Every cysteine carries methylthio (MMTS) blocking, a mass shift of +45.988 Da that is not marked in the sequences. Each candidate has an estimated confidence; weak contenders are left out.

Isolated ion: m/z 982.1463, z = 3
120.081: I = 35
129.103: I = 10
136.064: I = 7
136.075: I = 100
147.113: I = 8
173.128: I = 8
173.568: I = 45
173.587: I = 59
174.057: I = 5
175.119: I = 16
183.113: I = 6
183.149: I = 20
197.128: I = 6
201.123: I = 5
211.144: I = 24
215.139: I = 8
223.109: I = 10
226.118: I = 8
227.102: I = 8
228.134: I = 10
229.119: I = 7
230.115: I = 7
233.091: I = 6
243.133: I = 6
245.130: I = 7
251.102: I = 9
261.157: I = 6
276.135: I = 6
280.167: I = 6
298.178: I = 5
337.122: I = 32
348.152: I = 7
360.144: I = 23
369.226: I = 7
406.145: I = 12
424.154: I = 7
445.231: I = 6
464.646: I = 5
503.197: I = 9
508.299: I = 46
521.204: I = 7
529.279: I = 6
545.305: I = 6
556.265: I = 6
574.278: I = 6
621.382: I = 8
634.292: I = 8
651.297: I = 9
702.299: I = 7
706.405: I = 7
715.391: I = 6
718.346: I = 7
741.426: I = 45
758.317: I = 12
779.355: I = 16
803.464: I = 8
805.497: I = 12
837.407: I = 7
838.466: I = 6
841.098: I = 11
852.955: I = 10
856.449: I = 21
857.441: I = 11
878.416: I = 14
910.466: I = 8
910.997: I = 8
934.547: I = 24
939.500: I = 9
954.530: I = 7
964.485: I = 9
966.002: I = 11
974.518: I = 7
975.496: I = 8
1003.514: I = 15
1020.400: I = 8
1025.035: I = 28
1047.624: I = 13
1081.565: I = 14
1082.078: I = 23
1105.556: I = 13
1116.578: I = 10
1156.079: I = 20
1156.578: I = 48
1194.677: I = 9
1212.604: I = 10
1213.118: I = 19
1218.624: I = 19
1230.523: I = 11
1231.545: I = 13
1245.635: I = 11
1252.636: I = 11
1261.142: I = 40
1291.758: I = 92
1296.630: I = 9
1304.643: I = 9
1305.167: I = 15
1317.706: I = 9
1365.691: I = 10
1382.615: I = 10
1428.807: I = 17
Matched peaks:
120.081,F immonium
136.075,Y immonium
174.057,b1
175.119,y1
183.149,int(PI-28)
197.128,int(LT-18)
211.144,int(PI)
215.139,int(LT)
223.109,int(YS-28)
230.115,int(TQ)
233.091,int(YS-18)
243.133,int(IE)
245.130,int(PF)
251.102,int(YS)
280.167,int(SPI-18)
298.178,int(SPI)
337.122,b2
348.152,int(YSP)
360.144,int(PIC)
406.145,b3-18
424.154,b3
503.197,b4-18
508.299,y4
521.204,b4
621.382,y5
634.292,b5
706.405,y12-17^2
805.497,y7
841.098,y21^3
852.955,y14^2
910.466,y15^2
934.547,y8
966.002,y16-17^2
974.518,y16^2
1025.035,y17^2
1047.624,y9
1081.565,y18^2
1156.079,y19^2
1156.578,y19^2 iso1
1194.677,y10
1212.604,y20^2
1252.636,y21-17^2
1261.142,y21^2
1291.758,y11
1304.643,y22^2
1428.807,y12
Best hit: (ac)-MYSPICLTQDEFHPFIEALLPHVR
How sure: toss-up, 50%
Not ruled out: (ac)-MYSPLCLTQDEFHPFIEALLPHVR (toss-up, 50%)
These differ only by I and L, which have the same mass.

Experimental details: Sample organism: Mus musculus. The study compares the lacrimal gland proteome of a mouse model of Sjögren's disease and aqueous-deficient dry eye with wild-type control mice. Lacrimal glands from 38-week-old male NOD-derived NOR/LtJ mice and age- and sex-matched BALB/c controls were analysed by label-free quantitative proteomics. Sample conditions: material: lacrimal gland; strain: NOR/LtJ (NOD-derived); health: Sjögren's disease model (dry eye); time: 38 weeks of age; extract: urea lysate, S-Trap tryptic digest. enzyme=trypsin. Fragmentation by HCD; spectra measured on Orbitrap Fusion ETD.